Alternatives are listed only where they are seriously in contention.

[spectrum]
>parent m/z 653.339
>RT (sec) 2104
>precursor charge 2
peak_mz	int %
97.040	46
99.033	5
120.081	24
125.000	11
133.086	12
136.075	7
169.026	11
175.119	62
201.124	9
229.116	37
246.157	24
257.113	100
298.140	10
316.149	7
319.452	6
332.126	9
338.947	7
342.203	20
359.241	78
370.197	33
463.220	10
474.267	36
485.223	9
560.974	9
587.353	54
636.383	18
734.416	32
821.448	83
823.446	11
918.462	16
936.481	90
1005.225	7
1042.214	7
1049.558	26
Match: (fo)-EVLDSFLDLAR
Certainty: 0.90
Modified residues: formylation on the N-terminus
Molecular formula: C58H92N14O20
Calculated monoisotopic mass: 1304.6612 Da
Matched intensity: 81%
Protein match: Neutral amino acid transporter B(0) (SLC1A5, Q15758)
Location: 179-189
Taxon: Homo sapiens
Residues whose order the peaks leave open: E1-V2
Fragment ions: b2 = 257.113 | y8 = 936.481 | y7 = 821.448 | y3 = 359.241 | y1 = 175.119 | y5 = 587.353 | a2 = 229.116 | y4 = 474.267 | b3 = 370.197 | y6 = 734.416 | y9 = 1049.558 | y2 = 246.157 | immonium F = 120.081 | a3 = 342.203 | y8-H2O = 918.462 | internal LDSF = 463.220 | internal LDS-H2O = 298.140 | b4 = 485.223 | internal LDS = 316.149

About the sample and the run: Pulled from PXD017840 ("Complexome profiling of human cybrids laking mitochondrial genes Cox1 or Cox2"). Taxonomy: Homo sapiens. The sample: run type: fraction series; strain: 143B osteosarcoma-derived cybrid; genotype: lacking mitochondrial MT-CO2 (Cox2); extract: blue-native gel slice, in-gel tryptic digest; fraction: 30. Peptides were produced with trypsin as the protease. The spectra come from Q Exactive, and fragmentation was by HCD.